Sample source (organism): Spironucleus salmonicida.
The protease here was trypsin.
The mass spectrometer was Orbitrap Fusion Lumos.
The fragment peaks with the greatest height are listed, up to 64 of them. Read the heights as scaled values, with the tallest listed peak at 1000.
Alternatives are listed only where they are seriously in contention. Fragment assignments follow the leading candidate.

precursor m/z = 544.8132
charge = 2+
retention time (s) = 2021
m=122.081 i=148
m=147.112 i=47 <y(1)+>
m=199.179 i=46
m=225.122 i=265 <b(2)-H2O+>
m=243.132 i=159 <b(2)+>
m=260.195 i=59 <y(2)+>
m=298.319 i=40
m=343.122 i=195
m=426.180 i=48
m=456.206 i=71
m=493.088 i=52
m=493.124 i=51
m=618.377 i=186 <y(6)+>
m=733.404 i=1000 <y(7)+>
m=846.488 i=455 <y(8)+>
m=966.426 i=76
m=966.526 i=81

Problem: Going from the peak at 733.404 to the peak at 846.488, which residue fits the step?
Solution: A residue mass of 113.084, that of leucine or isoleucine (L/I), matches the observed gap of 113.084.

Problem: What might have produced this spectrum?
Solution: (ac)-SLIDSASILK [99%]

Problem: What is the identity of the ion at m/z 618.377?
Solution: m/z 618.377 is due to y(6)+, that is, the last 6 residues (SASILK), charge 1+.

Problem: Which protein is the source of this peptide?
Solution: 26S protease regulatory subunit 7 (SS50377_18180, V6LF52), residues 2 to 11.

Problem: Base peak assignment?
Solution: You are looking at y(7)+ at m/z 733.404, which corresponds to the last 7 residues (DSASILK), charge 1+.

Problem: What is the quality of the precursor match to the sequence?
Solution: Since the calculated m/z is 544.8135, the error works out to -0.6 ppm.